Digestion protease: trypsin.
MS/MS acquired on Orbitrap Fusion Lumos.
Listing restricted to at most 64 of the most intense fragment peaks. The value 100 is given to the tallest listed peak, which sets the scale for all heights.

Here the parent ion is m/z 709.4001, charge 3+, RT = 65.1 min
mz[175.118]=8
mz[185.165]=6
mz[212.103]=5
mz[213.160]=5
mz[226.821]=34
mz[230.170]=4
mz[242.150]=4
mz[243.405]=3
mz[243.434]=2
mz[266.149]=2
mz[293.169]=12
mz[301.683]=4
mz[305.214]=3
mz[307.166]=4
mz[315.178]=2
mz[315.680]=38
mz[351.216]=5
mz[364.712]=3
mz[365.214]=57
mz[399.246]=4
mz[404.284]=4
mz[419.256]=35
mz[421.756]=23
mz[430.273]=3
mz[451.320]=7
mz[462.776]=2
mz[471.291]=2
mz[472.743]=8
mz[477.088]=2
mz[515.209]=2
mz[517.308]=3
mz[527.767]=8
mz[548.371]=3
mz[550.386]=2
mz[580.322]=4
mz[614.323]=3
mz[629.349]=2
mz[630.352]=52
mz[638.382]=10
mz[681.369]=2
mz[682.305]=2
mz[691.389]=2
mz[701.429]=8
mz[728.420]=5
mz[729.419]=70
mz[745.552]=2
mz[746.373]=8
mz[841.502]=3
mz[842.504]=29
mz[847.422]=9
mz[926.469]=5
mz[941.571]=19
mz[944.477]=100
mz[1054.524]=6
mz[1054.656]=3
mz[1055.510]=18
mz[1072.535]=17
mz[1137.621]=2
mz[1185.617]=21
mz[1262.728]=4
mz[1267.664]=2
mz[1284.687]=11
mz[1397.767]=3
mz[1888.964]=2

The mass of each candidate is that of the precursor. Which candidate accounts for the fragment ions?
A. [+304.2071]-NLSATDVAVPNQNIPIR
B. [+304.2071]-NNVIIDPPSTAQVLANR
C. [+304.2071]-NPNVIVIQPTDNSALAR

C - [+304.2071]-NPNVIVIQPTDNSALAR.

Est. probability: 99%
Peak assignments: y1 175.118; internal VI-CO 185.165; internal PN 212.103; internal VI 213.160; internal IQ 242.150; intact tag 305.214; b1 419.256; y4 430.273; y9(2+) 472.743; internal PTDNS 515.209; y5 517.308; y10-H2O(2+) 527.767; y6-NH3 614.323; b3 630.352; a4 701.429; b4 729.419; y7 746.373; b5 842.504; y8 847.422; y9-H2O 926.469; b6 941.571; y9 944.477; y10-H2O 1054.524; b7 1054.656; y10-NH3 1055.510; y10 1072.535; y11 1185.617; y12-NH3 1267.664; y12 1284.687; y13 1397.767